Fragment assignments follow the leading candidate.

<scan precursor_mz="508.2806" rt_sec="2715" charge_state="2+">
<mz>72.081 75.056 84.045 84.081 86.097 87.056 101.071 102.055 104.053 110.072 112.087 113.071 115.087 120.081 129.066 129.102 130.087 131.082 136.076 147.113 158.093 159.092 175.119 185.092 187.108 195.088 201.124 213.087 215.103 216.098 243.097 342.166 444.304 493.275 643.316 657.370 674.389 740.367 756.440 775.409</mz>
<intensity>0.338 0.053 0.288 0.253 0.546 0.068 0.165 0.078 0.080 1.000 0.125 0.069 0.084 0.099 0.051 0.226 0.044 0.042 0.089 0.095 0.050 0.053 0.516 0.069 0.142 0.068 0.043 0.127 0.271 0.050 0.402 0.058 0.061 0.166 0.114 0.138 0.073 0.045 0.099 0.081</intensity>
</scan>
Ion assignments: 175.12: y1; 444.30: y3; 674.39: y5; 243.10: b2; 342.17: b3; 158.09: y1-NH3; 657.37: y5-NH3; 756.44: y6-NH3; 215.10: a2; 72.08: immonium V; 84.05: immonium E-H2O; 86.10: immonium L/I; 102.06: immonium E; 112.09: immonium R-NH3
Sequences that fit:
- (+26.02)-SEVTELRR (prob. 75%)
Observed mass: 1014.547 Da

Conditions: Organism(s): Homo sapiens. Peptides were produced with trypsin as the protease. Source instrument: Q Exactive HF.